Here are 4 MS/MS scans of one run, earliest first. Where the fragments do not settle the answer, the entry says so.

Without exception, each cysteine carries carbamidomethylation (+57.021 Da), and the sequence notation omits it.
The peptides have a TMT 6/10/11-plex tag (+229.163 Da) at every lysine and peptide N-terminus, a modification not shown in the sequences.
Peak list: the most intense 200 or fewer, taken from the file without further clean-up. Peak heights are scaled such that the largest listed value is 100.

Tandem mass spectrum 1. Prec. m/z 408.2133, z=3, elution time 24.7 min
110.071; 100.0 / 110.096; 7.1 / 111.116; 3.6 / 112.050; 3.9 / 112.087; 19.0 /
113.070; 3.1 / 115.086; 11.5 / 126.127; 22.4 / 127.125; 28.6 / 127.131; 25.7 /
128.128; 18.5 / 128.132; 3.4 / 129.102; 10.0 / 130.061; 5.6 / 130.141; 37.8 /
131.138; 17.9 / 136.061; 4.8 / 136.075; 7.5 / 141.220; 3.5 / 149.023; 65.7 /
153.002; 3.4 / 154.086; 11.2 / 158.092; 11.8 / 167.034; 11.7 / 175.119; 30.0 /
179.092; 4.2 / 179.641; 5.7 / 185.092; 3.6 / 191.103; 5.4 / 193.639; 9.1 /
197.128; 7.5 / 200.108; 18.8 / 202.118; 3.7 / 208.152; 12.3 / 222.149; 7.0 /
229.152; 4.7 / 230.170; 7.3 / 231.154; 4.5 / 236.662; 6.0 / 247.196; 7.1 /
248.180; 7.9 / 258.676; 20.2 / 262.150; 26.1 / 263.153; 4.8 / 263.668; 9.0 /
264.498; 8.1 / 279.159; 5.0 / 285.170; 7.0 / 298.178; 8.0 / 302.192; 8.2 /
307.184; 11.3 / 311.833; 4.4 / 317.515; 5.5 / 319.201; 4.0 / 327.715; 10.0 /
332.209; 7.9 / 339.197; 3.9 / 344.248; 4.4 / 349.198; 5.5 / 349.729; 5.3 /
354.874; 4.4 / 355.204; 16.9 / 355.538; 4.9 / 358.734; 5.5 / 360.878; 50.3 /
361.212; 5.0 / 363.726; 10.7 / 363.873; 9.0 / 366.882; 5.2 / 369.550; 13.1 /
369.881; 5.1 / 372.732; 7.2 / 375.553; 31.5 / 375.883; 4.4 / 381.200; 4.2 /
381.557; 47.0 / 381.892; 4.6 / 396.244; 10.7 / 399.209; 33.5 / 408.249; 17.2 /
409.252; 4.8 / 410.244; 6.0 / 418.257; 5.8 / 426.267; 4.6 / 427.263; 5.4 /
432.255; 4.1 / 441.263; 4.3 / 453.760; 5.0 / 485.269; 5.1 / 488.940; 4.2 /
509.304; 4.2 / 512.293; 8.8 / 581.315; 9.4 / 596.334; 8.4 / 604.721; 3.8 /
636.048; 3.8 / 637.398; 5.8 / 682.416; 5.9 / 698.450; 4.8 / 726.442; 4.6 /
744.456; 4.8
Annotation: 175.119 [y1 +R], 262.150 [y2 +S], 399.209 [y3 +H], 200.108 [y3++], 512.293 [y4 +L], 193.639 [b1++ +R], 222.149 [b2++ +G], 158.092 [y1-NH3], 381.200 [y3-H2O], 191.103 [y3-H2O++], 581.315 [y5-H3PO4], 426.267 [b2-NH3], 263.668 [b3-H2O++], 307.184 [b4-H3PO4++], 726.442 [b5-H3PO4], 363.726 [b5-H3PO4++], 432.255 [b6-H3PO4++], 375.553 [precursor-H3PO4+++], 110.071 [Imm-H], 112.087 [Imm-R-NH3], 230.170 [whole tag], 126.127 [tag reporter], 127.125 [tag reporter], 127.131 [tag reporter], 128.128 [tag reporter], 128.132 [tag reporter], 130.141 [tag reporter], 131.138 [tag reporter], 263.153 [y2 13C]
Assignment: RGTS[Phospho]LHSR 60% or RGT[Phospho]SLHSR 35%
The peaks do not settle the modification site.
Protein's organism: Homo sapiens
Neutral mass: 1221.618 Da

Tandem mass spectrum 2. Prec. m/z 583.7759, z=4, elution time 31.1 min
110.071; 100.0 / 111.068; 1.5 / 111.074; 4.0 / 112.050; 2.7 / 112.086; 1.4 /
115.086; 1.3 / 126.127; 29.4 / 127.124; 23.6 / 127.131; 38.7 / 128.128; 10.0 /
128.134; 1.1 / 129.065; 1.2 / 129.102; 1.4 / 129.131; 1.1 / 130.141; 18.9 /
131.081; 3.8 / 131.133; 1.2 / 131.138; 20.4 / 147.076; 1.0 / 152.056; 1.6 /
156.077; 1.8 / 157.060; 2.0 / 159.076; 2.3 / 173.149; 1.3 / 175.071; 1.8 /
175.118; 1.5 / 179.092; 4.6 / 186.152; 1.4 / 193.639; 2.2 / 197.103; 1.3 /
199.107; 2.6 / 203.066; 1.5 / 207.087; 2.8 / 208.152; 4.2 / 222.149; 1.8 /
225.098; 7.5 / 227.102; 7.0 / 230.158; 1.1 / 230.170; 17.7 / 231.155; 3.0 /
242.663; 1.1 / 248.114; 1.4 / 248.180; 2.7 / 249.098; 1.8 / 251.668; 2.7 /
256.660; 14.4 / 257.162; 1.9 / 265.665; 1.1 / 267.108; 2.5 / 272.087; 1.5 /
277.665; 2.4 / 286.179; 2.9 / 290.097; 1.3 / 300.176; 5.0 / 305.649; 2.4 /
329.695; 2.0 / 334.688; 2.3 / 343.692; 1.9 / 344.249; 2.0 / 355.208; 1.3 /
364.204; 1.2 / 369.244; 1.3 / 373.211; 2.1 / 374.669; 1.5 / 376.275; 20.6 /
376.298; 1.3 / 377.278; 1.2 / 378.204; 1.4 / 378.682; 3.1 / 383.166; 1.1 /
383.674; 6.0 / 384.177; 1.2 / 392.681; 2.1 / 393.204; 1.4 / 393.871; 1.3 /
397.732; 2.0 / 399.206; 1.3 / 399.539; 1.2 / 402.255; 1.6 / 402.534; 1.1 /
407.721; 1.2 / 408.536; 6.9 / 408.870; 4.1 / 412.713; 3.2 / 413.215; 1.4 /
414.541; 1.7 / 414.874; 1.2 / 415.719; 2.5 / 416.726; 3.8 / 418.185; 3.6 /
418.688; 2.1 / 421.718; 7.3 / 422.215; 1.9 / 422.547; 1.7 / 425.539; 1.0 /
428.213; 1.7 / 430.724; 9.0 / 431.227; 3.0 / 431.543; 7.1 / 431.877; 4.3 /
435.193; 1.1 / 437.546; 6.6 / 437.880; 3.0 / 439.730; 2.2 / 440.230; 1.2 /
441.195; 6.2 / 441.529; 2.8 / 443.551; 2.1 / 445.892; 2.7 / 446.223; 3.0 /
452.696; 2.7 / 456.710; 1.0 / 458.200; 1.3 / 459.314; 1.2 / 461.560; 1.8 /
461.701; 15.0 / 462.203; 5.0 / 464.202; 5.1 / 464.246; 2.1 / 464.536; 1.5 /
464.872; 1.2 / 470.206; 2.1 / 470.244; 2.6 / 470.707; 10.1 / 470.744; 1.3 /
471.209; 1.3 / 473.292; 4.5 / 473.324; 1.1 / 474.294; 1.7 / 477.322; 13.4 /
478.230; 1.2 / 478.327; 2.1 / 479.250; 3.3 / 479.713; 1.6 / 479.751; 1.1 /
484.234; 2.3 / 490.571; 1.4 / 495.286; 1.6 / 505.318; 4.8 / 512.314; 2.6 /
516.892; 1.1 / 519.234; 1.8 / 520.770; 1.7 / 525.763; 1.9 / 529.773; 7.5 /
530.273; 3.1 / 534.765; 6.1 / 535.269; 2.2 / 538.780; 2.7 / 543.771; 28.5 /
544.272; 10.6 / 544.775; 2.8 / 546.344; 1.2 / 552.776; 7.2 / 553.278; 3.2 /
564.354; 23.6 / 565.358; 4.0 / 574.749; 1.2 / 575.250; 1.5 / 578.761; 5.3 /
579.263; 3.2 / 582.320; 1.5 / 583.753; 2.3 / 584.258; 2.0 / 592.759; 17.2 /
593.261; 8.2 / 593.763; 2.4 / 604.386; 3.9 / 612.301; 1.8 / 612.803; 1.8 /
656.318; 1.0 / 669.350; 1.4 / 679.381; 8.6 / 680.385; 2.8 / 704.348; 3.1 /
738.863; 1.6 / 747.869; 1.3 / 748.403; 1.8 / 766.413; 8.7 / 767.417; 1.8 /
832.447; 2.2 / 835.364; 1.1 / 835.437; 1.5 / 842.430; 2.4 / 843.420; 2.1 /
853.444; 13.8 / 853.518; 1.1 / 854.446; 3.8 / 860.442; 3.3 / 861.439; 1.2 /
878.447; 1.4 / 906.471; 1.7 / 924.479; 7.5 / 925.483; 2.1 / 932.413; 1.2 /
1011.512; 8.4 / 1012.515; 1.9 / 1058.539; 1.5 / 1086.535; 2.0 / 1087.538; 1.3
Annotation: 376.275 [y1 +K], 477.322 [y2 +T], 564.354 [y3 +S], 679.381 [y4 +D], 766.413 [y5 +S], 853.444 [y6 +S], 924.479 [y7 +A], 1011.512 [y8 +S], 193.639 [b1++ +R], 222.149 [b2++ +G], 305.649 [b3++ +S[Phospho]], 392.681 [b5++ +SS], 479.713 [b7++ +SS], 592.759 [b9++ +PE], 441.195 [b10+++ +H], 470.206 [b11+++ +S], 459.314 [y2-H2O], 230.158 [y2-H2O++], 546.344 [y3-H2O], 748.403 [y5-H2O], 835.437 [y6-H2O], 906.471 [y7-H2O], 512.314 [b3-H3PO4], 256.660 [b3-H3PO4++], 300.176 [b4-H3PO4++], 343.692 [b5-H3PO4++], 383.674 [b5-H2O++], 860.442 [b7-H3PO4], 430.724 [b7-H3PO4++], 470.707 [b7-H2O++], 479.250 [b8-H3PO4++], 519.234 [b8-H2O++], 1086.535 [b9-H3PO4], 543.771 [b9-H3PO4++], 612.301 [b10-H3PO4++], 131.081 [int(SA-CO)], 147.076 [int(SS-CO)], 157.060 [int(SS-H2O)], 159.076 [int(SA)], 175.071 [int(SS)], 197.103 [int(HS-CO)], 199.107 [int(PE-CO)], 203.066 [int(SD)], 207.087 [int(HS-H2O)], 225.098 [int(HS)], 227.102 [int(PE)], 249.098 [int(EH-H2O)], 267.108 [int(EH)], 272.087 [int(SSD-H2O)], 290.097 [int(SSD)], 383.166 [int(HSAS)], 110.071 [Imm-H], 112.086 [Imm-R-NH3], 230.170 [whole tag], 126.127 [tag reporter], 127.124 [tag reporter], 127.131 [tag reporter], 128.128 [tag reporter], 128.134 [tag reporter], 129.131 [tag reporter], 130.141 [tag reporter], 131.133 [tag reporter], 131.138 [tag reporter], 111.074 [Imm-H 13C], 257.162 [b3-H3PO4++ 13C], 377.278 [y1 13C], 384.177 [b5-H2O++ 13C], 431.227 [b7-H3PO4++ 13C], 441.529 [b10+++ 13C], 471.209 [b7-H2O++ 13C], 478.327 [y2 13C], 479.751 [b8-H3PO4++ 13C], 544.272 [b9-H3PO4++ 13C], 544.775 [b9-H3PO4++ 13C2], 565.358 [y3 13C], 593.261 [b9++ 13C], 593.763 [b9++ 13C2], 612.803 [b10-H3PO4++ 13C], 680.385 [y4 13C], 767.417 [y5 13C], 854.446 [y6 13C], 861.439 [b7-H3PO4 13C], 925.483 [y7 13C], 1012.515 [y8 13C], 1087.538 [b9-H3PO4 13C]
Assignment: RGS[Phospho]SSSSPEHSASSDSTK 95%
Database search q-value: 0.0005
Protein's organism: Homo sapiens
Neutral mass: 2331.074 Da

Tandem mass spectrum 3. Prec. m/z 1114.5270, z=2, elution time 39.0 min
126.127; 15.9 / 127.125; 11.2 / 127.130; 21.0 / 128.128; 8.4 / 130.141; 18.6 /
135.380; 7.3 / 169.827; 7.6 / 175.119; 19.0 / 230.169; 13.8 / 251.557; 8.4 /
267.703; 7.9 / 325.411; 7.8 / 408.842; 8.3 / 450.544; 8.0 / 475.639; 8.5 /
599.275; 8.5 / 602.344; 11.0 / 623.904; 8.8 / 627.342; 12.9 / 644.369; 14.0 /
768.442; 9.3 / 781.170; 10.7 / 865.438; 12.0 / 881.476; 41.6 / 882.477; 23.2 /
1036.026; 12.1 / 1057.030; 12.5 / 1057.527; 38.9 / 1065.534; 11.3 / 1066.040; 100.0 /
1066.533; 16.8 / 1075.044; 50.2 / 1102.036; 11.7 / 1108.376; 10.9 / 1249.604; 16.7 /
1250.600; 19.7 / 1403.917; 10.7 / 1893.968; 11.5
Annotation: 175.119 [y1 +R], 865.438 [y9], 1249.604 [y13], 644.369 [b4], 627.342 [b4-NH3], 881.476 [b7-H3PO4], 230.169 [whole tag], 126.127 [tag reporter], 127.125 [tag reporter], 127.130 [tag reporter], 128.128 [tag reporter], 130.141 [tag reporter], 882.477 [b7-H3PO4 13C], 1250.600 [y13 13C]
Assignment: GNSRPGT[Phospho]PSAEGGSTSSTLR 90%
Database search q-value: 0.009
Protein's organism: Homo sapiens
Neutral mass: 2227.039 Da

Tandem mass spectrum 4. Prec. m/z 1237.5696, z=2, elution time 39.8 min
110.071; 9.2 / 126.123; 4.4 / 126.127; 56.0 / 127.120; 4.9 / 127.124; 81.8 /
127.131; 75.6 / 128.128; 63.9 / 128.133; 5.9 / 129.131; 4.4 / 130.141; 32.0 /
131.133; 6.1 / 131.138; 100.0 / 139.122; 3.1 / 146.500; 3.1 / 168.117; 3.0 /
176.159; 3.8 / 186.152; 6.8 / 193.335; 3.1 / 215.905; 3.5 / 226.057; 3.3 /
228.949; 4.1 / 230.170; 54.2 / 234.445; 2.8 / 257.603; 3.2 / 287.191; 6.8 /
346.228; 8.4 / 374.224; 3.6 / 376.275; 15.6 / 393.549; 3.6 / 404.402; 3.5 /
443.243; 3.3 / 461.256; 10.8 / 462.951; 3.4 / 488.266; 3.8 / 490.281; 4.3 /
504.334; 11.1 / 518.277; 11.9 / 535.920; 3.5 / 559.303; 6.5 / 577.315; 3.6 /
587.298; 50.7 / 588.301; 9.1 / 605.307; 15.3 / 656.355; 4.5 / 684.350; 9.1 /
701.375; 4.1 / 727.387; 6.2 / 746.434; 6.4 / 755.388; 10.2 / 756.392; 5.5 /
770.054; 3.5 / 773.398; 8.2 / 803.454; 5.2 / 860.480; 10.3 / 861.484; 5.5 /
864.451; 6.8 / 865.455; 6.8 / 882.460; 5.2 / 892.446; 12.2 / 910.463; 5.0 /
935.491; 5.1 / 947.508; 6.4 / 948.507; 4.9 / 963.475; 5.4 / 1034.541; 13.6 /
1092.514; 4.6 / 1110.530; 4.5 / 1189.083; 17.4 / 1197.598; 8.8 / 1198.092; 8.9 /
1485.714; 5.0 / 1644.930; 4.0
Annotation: 376.275 [y1 +K], 504.334 [y2 +Q], 746.434 [y5 +GGQ], 803.454 [y6 +G], 860.480 [y7 +G], 947.508 [y8 +S], 1034.541 [y9 +S], 1197.598 [y10 +Y], 287.191 [b1 +G], 374.224 [b2 +S], 461.256 [b3 +S], 518.277 [b4 +G], 605.307 [b5 +S], 773.398 [b7 +PA], 910.463 [b8 +H], 1110.530 [b10 +AE], 443.243 [b3-H2O], 587.298 [b5-H2O], 684.350 [b6-H2O], 755.388 [b7-H2O], 892.446 [b8-H2O], 963.475 [b9-H2O], 346.228 [a2], 490.281 [a4], 577.315 [a5], 882.460 [a8], 110.071 [Imm-H], 230.170 [whole tag], 126.123 [tag reporter], 126.127 [tag reporter], 127.120 [tag reporter], 127.124 [tag reporter], 127.131 [tag reporter], 128.128 [tag reporter], 128.133 [tag reporter], 129.131 [tag reporter], 130.141 [tag reporter], 131.133 [tag reporter], 131.138 [tag reporter], 588.301 [b5-H2O 13C], 756.392 [b7-H2O 13C], 861.484 [y7 13C], 948.507 [y8 13C]
Assignment: GSSGSPAHAES[Phospho]YSSGGGGQQK 98%
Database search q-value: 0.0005
Protein's organism: Homo sapiens
Neutral mass: 2473.125 Da

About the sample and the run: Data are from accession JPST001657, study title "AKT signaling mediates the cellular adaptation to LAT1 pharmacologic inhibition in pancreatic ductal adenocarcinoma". Organism of origin: Homo sapiens. The study asks how pancreatic cancer cells adapt to pharmacologic inhibition of the amino acid transporter LAT1. MIA PaCa-2 cells were treated with the LAT1 inhibitor JPH203, and a second experiment combined it with the AKT inhibitor MK-2206. Each experiment is one TMT-multiplexed set: the phosphoproteomics set was enriched by IMAC and run as several fractions, and the combination set was run as two runs. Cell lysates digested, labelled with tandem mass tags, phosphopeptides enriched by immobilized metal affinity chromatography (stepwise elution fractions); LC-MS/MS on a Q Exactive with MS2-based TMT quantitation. Proteolytic enzyme: trypsin. Measurements were performed with Q Exactive as the instrument.